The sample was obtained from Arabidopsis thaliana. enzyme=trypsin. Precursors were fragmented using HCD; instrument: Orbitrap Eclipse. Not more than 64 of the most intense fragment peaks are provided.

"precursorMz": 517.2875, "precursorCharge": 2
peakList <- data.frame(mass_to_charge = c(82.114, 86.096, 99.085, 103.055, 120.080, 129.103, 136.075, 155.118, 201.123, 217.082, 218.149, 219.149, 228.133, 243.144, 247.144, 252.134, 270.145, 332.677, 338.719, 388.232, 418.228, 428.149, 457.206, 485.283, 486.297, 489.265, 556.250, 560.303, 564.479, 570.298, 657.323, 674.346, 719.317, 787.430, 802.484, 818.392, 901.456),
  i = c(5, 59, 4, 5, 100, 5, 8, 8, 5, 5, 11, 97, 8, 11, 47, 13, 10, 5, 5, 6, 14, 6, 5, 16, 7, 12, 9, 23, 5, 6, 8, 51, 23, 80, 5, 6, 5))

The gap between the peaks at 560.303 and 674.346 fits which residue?
A gap of 114.043 fits asparagine (N), residue mass 114.043.

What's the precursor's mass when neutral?
(m/z − 1.00728) × 2 = 1032.560 Da.

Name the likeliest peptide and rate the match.
FVINAAAEAK
Chance of being right: 0.99

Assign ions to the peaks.
218.15 = y2, 418.23 = y4, 489.27 = y5, 560.30 = y6, 674.35 = y7, 787.43 = y8, 247.14 = b2, 129.10 = y1-H2O, 201.12 = y2-NH3, 657.32 = y7-NH3, 219.15 = a2, 228.13 = IN internal, 86.10 = immonium L/I, 120.08 = immonium F

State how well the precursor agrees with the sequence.
The calculated m/z comes out at 517.2875, for an error of +0.1 ppm.